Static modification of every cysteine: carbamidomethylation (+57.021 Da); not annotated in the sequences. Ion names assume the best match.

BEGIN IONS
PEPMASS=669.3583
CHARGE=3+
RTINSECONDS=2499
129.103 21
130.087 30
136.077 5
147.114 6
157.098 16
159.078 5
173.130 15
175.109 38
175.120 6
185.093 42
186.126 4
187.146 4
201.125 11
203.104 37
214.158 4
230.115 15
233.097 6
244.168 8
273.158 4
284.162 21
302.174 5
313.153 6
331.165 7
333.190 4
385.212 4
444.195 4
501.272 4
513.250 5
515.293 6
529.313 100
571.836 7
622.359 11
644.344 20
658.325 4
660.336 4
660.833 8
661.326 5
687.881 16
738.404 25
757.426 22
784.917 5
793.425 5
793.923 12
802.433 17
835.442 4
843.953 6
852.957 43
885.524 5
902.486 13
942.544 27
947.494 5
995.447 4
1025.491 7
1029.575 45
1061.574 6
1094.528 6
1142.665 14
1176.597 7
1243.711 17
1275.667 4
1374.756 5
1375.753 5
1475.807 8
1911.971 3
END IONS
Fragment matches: 175.120 [y1 +R], 333.190 [y3 +TG], 529.313 [y5 +PV], 644.344 [y6 +D], 757.426 [y7 +I], 885.524 [y8 +K], 942.544 [y9 +G], 1029.575 [y10 +S], 515.293 [y10^2], 1142.665 [y11 +L], 571.836 [y11^2], 1243.711 [y12 +T], 622.359 [y12^2], 1374.756 [y13 +M], 687.881 [y13^2], 1475.807 [y14 +T], 738.404 [y14^2], 802.433 [y15^2 +Q], 852.957 [y16^2 +T], 902.486 [y17^2 +V], 203.104 [b2 +TT], 302.174 [b3 +V], 793.425 [y15-18^2], 793.923 [y15-17^2], 843.953 [y16-18^2], 185.093 [b2-18], 284.162 [b3-18], 385.212 [b4-18], 175.109 [a2], 159.078 [int TG], 173.130 [int TV-28], 186.126 [int GK], 201.125 [int TV], 230.115 [int TQ], 233.097 [int TM], 273.158 [int SGK], 313.153 [int TQT-18], 331.165 [int TQT], 1375.753 [y13 isotope]
Possible identities:
1. TTVTQTMTLSGKIDPVTGR - high, 99%
Calculated mass: 2005.0514 Da
Precursor mass error: +0.8 ppm
Share of listed intensity explained: 79%
Cleavages seen: 15 of 18
Protein: Protein 4.1 homolog isoform X1 (LOC113494423, A0A7E5VJS5)
Precursor neutral mass: 2005.053 Da

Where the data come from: The sample is from Trichoplusia ni. Digestion of the proteins employed trypsin. Which instrument and fragmentation? Orbitrap Exploris 480 and HCD.